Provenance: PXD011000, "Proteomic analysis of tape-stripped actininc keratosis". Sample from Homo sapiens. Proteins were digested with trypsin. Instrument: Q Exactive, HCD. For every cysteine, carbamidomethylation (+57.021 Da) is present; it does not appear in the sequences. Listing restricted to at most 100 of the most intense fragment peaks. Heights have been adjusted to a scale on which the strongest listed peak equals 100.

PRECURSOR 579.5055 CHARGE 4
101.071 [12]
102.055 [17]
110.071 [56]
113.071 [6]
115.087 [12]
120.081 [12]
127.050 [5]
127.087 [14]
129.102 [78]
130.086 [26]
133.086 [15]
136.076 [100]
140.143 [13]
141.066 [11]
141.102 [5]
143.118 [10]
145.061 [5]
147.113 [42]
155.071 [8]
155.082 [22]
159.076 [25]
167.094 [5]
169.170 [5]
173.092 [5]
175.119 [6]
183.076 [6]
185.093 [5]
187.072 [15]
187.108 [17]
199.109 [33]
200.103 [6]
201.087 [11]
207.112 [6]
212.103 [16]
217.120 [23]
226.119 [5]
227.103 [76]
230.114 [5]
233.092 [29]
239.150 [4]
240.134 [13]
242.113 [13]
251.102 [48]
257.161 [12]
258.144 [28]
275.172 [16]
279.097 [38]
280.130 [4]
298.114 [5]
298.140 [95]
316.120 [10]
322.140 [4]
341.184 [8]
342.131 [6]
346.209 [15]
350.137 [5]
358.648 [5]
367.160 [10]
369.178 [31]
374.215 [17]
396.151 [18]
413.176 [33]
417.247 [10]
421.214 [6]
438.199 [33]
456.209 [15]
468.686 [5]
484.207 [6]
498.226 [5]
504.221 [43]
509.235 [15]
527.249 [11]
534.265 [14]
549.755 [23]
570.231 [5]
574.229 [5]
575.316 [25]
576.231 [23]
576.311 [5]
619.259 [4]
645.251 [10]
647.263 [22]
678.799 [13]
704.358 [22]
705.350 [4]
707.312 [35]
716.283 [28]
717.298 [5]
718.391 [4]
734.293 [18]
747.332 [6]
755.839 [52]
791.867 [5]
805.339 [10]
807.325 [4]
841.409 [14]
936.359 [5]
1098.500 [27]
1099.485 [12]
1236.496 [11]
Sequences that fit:
* YDPEAASAPGSGNPCHEASAAQK 99%
Modified residues: only the fixed ones
Precursor error: +0.4 ppm
Intensity explained: 75%
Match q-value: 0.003
Peak annotations: 147.113: y1, 275.172: y2, 346.209: y3, 417.247: y4, 575.316: y6, 704.358: y7, 841.409: y8, 421.214: y8++, 1098.500: y10, 549.755: y10++, 678.799: y13++, 707.312: y14++, 755.839: y15++, 504.221: y15+++, 279.097: b2, 576.231: b5, 647.263: b6, 734.293: b7, 805.339: b8, 129.102: y1-H2O, 130.086: y1-NH3, 257.161: y2-H2O, 258.144: y2-NH3, 747.332: y15-NH3++, 716.283: b7-H2O, 251.102: a2, 127.050: GS-H2O internal, 127.087: PG-CO internal, 141.066: AS-H2O internal, 145.061: GS internal, 155.082: PG internal, 159.076: AS internal, 173.092: EA-CO internal, 183.076: EA-H2O internal, 199.109: PE-CO internal, 200.103: AQ internal, 201.087: EA internal, 212.103: NP internal, 226.119: APG internal, 227.103: PE internal, 230.114: AAS internal, 242.113: PGS internal, 280.130: PEA-H2O internal, 298.140: PEA internal, 342.131: DPE internal, 369.178: PEAA internal, 413.176: PGSGN internal, 456.209: PEAAS internal, 527.249: PEAASA internal, 101.071: imm Q, 102.055: imm E, 110.071: imm H, 136.076: imm Y